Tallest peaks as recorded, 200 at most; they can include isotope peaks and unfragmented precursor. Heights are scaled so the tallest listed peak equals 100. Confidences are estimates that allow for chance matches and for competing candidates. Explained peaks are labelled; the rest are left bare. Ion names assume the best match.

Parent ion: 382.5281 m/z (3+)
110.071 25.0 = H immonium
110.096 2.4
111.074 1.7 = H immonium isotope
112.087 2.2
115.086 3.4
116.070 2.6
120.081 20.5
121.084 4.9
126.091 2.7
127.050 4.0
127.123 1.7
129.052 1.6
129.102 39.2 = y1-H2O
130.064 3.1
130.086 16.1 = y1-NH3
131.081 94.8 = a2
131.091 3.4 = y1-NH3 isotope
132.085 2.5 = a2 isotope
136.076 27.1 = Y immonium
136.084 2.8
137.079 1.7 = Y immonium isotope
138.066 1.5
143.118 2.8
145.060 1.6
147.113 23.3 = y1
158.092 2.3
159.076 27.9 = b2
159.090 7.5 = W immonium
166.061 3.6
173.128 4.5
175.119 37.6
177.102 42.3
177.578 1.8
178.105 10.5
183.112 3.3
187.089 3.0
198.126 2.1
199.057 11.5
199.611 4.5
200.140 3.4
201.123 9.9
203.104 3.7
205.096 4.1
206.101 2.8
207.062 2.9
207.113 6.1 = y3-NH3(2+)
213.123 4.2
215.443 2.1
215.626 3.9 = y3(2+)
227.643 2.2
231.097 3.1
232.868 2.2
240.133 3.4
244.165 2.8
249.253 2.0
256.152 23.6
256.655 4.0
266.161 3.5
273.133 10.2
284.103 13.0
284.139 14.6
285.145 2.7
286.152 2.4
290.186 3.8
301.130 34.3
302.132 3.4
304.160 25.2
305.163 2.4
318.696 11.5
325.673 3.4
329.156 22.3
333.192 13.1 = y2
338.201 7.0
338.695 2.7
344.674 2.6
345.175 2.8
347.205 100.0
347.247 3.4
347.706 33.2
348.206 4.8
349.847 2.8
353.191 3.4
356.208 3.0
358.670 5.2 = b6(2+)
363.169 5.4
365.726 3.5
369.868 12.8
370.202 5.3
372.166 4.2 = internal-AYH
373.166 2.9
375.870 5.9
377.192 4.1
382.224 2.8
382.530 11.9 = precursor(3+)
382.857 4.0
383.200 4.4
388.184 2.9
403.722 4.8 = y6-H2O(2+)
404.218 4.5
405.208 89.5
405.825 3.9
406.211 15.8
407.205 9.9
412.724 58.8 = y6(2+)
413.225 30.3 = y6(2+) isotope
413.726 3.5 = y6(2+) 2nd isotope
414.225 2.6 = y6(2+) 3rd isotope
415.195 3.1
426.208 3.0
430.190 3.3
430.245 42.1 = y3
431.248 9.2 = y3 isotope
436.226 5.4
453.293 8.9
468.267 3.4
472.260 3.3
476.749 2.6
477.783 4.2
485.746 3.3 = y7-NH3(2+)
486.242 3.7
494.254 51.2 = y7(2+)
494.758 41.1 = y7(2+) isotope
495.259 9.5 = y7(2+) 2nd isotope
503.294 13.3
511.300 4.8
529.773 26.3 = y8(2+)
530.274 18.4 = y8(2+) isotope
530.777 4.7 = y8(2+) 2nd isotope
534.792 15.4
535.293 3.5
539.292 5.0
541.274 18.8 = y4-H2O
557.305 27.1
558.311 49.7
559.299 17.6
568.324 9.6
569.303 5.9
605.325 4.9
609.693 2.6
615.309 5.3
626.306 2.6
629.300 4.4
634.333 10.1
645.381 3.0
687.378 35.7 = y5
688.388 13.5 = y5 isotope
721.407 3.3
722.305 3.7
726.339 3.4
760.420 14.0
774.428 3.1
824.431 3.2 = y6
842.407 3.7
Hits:
  SAYHKEPWK [99%]
Modifications: none
Formula: C54H76N14O14
Precursor mass error: -3.5 ppm
Stretches of unproven order: K5-E6

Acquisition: Sample origin: Homo sapiens. Fragment ions were generated by HCD.